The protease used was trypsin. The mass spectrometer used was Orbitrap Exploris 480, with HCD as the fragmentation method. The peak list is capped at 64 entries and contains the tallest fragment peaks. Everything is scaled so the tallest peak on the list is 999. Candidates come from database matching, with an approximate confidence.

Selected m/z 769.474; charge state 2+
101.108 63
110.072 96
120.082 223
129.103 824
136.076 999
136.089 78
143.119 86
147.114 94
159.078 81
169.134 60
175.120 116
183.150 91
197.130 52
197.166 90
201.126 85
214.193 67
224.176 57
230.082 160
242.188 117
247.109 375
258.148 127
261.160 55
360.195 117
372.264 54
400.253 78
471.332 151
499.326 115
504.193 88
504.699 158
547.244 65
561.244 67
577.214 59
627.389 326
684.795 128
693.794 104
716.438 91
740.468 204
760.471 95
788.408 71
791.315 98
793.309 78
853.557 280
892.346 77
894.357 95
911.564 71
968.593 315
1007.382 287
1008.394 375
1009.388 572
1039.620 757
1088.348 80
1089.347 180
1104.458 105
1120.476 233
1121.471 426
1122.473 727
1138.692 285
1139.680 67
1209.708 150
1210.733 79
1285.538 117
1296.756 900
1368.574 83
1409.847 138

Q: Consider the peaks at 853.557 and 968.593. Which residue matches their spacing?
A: Between the peaks lies a gap of 115.036, matching aspartate (D), for which the residue mass is 115.027.

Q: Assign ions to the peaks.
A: 175.120 [y(1) +R], 627.389 [y(5)], 740.468 [y(6) +L], 853.557 [y(7) +L], 968.593 [y(8) +D], 1039.620 [y(9) +A], 1138.692 [y(10) +V], 1296.756 [y(12) +SA], 1409.847 [y(13) +I], 242.188 [b(2) +KI], 400.253 [b(4) +SA], 499.326 [b(5) +V], 911.564 [b(9)], 224.176 [b(2)-H2O], 101.108 [a(1)], 214.193 [a(2)], 372.264 [a(4)], 471.332 [a(5)], 760.471 [p-H2O++], 258.148 [int. SAV]

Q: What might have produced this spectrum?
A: KISAVADLLPILER
Conf.: 99%

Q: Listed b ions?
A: b2, b4, b5 and b9.

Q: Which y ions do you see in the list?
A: y1, y5, y6, y7, y8, y9, y10, y12 and y13.

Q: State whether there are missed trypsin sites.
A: Count: 1. Location: after K1.